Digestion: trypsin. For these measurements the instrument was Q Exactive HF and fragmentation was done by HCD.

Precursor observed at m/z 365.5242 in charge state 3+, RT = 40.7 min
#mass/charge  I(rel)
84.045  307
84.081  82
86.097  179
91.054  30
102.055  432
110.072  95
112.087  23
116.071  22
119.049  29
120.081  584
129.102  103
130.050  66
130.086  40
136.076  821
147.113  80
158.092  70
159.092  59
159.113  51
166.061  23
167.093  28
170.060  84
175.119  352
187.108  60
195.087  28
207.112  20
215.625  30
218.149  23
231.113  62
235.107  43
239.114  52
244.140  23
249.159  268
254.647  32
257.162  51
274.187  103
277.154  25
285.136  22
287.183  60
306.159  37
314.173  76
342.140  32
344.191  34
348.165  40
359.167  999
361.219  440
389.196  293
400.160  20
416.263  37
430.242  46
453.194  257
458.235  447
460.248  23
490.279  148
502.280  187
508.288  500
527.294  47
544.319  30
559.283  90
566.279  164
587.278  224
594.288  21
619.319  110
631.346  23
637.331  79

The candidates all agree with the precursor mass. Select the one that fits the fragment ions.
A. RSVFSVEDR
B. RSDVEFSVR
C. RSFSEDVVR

Answer: B

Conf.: 99%
Labelled peaks: 175.119 -> y1, 274.187 -> y2, 361.219 -> y3, 508.288 -> y4, 254.647 -> y4++, 637.331 -> y5, 244.140 -> b2, 359.167 -> b3, 458.235 -> b4, 587.278 -> b5, 158.092 -> y1-NH3, 257.162 -> y2-NH3, 344.191 -> y3-NH3, 490.279 -> y4-H2O, 619.319 -> y5-H2O, 342.140 -> b3-NH3, 285.136 -> b5-H2O++, 430.242 -> a4, 559.283 -> a5, 159.113 -> int. SV-CO, 187.108 -> int. SV, 207.112 -> int. FS-CO, 235.107 -> int. FS, 84.045 -> imm E-H2O, 102.055 -> imm E, 112.087 -> imm R-NH3, 120.081 -> imm F